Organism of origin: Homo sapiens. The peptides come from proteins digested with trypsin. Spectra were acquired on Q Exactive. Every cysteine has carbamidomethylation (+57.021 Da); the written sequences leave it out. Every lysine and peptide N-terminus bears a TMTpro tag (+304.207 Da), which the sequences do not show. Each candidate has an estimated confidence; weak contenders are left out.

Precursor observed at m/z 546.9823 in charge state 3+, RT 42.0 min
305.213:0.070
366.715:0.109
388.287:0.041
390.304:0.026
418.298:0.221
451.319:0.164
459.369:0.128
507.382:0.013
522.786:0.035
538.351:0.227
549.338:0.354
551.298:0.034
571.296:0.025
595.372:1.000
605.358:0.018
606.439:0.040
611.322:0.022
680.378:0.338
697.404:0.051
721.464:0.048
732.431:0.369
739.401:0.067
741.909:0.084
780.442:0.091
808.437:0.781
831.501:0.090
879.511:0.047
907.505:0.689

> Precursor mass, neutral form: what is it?
It comes to 1637.925 Da, via (m/z − 1.00728) × 3.

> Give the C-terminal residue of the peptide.
Residue: lysine (K).

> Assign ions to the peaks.
| m/z | ion |
|---|---|
| 305.213 | whole tag |
| 366.715 | y_4++ |
| 390.304 | a_1 |
| 418.298 | b_1 |
| 451.319 | y_1 |
| 522.786 | b_6++ |
| 538.351 | y_2 |
| 549.338 | b_2 |
| 551.298 | b_7++ |
| 595.372 | y_3 |
| 611.322 | y_8++ |
| 680.378 | b_3 |
| 732.431 | y_4 |
| 780.442 | a_4 |
| 808.437 | b_4 |
| 831.501 | y_5 |
| 879.511 | a_5 |
| 907.505 | b_5 |

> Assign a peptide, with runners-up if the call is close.
IMMQVHGSK, 99%